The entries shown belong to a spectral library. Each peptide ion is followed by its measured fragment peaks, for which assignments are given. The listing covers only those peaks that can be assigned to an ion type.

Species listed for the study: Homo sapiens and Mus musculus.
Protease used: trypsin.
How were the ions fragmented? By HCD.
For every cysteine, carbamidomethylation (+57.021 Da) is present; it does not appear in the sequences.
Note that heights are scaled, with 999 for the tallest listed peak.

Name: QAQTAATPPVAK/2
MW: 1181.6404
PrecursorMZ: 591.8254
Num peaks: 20
129.1019 78 y1-H2O
147.1129 158 y1
172.1082 177 a2
182.0926 93 b2-H2O
200.1033 251 b2
218.1494 116 y2
294.1808 86 int PPV
310.1541 74 b3-H2O
311.1349 240 b3-NH3
328.1616 111 b3
365.2167 74 int PPVA
412.1795 103 b4-NH3
482.2387 78 b5-H2O
483.2777 78 y10-H2O^2
511.3238 999 y5
582.8193 342 p-H2O^2
612.3733 221 y6
683.4094 366 y7
754.4475 264 y8
855.4898 282 y9
Probability: 99%